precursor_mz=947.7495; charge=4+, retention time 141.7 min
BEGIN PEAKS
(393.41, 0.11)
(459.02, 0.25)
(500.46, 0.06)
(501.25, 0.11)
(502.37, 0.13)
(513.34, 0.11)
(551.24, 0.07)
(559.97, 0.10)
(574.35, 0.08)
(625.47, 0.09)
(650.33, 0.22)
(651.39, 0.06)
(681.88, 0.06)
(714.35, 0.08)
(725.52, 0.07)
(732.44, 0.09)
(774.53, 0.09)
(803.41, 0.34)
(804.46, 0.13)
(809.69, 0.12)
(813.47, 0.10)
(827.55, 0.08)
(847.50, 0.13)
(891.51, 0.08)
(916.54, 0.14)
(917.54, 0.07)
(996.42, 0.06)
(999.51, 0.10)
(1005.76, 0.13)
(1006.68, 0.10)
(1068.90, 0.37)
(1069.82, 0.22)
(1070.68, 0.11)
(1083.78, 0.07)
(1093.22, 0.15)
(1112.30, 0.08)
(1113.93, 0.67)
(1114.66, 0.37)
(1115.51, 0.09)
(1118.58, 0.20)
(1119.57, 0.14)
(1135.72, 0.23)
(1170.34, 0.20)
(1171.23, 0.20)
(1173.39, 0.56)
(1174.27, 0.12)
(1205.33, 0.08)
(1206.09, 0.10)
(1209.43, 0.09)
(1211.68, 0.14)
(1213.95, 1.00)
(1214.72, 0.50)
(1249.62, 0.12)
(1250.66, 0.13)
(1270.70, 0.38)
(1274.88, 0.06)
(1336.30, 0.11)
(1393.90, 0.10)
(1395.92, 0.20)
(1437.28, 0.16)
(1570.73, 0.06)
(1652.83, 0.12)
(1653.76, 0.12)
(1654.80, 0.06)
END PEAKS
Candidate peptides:
* [+229.1629]-SALGSSALSDMISISEK[+229.1629]PLAEQDWYHGAIPR [near certain, 99%]
Modified residues: a TMT 6/10/11-plex tag on the N-terminus and a TMT 6/10/11-plex tag on K17 | Elemental formula: C162[13C]8H269N41[15N]2O52S | Mass error: +0.9 ppm | Precursor neutral mass: 3786.969 Da | Stretches of unproven order: S1-L3, G4-S6, S15-E16, P18-A20, E21-Q22, G27-R31
Annotated peaks: y8++ = 500.46 | b3 = 501.25 | b9++ = 502.37 | y5 = 513.34 | b10++ = 559.97 | b11++ = 625.47 | y6 = 650.33 | y6 isotope = 651.39 | b12++ = 681.88 | b6-H2O = 714.35 | b13++ = 725.52 | b6 = 732.44 | b7 = 803.41 | b7 isotope = 804.46 | y19+++ = 809.69 | y7 = 813.47 | y20+++ = 847.50 | b8 = 916.54 | b8 isotope = 917.54 | y8 = 999.51 | y15++ = 1005.76 | b17++ = 1068.90 | y17++ = 1113.93 | y9 = 1114.66 | y9 isotope = 1115.51 | b10 = 1118.58 | b10 isotope = 1119.57 | y18++ = 1170.34 | b19++ or b29+++ = 1173.39 | b20++ = 1209.43 | y19++ = 1213.95 | b11 = 1249.62 | y14 = 1652.83 | y14 isotope = 1653.76

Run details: The origin of the sample is Homo sapiens. Sample conditions: fraction: 18. Cleaved with trypsin. Instrument: Orbitrap Fusion Lumos (fragmentation by CID). Low-resolution MS/MS; allow 0.5 m/z on fragment masses.